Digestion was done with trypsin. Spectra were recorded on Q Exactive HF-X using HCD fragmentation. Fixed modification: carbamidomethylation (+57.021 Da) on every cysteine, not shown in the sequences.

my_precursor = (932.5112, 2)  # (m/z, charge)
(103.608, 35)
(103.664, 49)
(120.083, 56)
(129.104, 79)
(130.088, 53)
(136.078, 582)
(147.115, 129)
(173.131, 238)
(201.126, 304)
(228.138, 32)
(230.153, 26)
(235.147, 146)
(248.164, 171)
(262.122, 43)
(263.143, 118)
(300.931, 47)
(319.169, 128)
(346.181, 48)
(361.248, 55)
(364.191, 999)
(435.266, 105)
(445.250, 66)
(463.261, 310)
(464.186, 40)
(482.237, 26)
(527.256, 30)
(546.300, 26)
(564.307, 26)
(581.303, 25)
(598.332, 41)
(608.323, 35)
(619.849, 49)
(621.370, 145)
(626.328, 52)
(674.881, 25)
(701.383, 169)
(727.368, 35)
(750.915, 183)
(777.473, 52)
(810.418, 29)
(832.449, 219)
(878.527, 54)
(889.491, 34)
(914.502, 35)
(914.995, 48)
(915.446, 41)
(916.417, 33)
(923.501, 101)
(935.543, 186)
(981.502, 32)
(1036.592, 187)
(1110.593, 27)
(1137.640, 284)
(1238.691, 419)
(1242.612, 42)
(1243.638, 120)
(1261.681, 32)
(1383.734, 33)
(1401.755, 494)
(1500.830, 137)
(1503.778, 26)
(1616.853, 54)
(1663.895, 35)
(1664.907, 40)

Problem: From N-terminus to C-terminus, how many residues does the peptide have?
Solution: 16 residues long.

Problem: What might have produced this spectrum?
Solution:
#1 SLYVYTTTGTRPYLTK (99%)

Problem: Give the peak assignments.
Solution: {"364.191": "b3", "136.078": "imm. Y", "1401.755": "y12", "1238.691": "y11", "463.261": "b4", "201.126": "b2", "1137.640": "y10", "173.131": "a2", "832.449": "y14^2+", "1036.592": "y9", "935.543": "y8", "750.915": "y13^2+", "248.164": "y2", "701.383": "y12^2+", "235.147": "internal YV-28", "621.370": "y5", "1500.830": "y13", "147.115": "y1", "1243.638": "b11", "263.143": "internal YV", "435.266": "a4", "923.501": "prec-18^2+", "129.104": "y1-18", "445.250": "b4-18", "361.248": "y3", "878.527": "y7", "1616.853": "b14", "130.088": "y1-17", "777.473": "y6", "626.328": "b5", "619.849": "y11^2+", "346.181": "b3-18", "598.332": "a5", "1664.907": "y14 M+1", "727.368": "b6", "1663.895": "y14", "1383.734": "y12-18", "527.256": "internal YVYT", "810.418": "b7-18", "230.153": "y2-18", "1503.778": "b13"}

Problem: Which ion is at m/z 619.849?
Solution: What appears at m/z 619.849 is y11^2+, namely the last 11 residues (TTTGTRPYLTK), charge 2+.

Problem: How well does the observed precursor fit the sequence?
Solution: That is an error of +16.1 ppm, since the calculated m/z is 932.4962.

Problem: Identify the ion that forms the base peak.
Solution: Ion: b3. m/z: 364.191. Corresponds to the first 3 residues (SLY), charge 1+.

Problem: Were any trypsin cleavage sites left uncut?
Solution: None present.